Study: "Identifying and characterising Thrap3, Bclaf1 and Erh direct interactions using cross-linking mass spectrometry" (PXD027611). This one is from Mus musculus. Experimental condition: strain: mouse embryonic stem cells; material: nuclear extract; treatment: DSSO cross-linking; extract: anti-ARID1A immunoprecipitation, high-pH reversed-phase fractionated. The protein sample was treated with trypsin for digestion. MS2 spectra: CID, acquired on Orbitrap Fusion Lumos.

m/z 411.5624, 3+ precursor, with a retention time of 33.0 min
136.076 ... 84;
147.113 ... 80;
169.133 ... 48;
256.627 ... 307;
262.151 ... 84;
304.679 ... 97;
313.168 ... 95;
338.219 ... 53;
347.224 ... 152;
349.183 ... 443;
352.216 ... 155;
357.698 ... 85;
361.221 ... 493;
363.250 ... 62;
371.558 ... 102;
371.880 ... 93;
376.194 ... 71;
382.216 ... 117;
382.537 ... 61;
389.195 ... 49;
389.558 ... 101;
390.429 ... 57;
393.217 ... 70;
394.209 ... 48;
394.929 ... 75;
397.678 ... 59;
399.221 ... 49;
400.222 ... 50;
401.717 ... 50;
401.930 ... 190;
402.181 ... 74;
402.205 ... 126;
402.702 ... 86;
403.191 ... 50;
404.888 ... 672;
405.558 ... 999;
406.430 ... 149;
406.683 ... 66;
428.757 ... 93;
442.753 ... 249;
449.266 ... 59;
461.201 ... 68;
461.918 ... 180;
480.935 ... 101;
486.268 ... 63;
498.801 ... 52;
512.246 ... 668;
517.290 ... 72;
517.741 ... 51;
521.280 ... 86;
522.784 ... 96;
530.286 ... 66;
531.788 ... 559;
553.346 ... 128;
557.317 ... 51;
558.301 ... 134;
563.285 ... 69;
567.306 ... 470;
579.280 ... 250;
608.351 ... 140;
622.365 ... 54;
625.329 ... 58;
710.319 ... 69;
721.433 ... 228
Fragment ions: y2 = 262.151, y3 = 349.183, y4 = 512.246, y4 2+ = 256.627, y5 = 625.329, y5 2+ = 313.168, y9 2+ = 531.788, y10 2+ = 567.306, b6 = 608.351, b6 2+ = 304.679, b7 = 721.433, b7 2+ = 361.221, b8 2+ = 442.753, b9 2+ = 486.268, y9-H2O 2+ = 522.784, y10-H2O 2+ = 558.301, b7-H2O 2+ = 352.216, precursor-H2O 3+ = 405.558, imm Y = 136.076
Likeliest peptide: VARPPSLYSSR, probability 99%
Modified residues: none
Chemical formula: C54H89N17O16
Error: -1.6 ppm
Bond coverage: 6 of 10
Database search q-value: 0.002
From protein: E1A-binding protein p400 (Ep400, Q8CHI8)
Protein positions: 1763-1773
Measured neutral mass: 1231.665 Da
Cleavage: one end was not made by the enzyme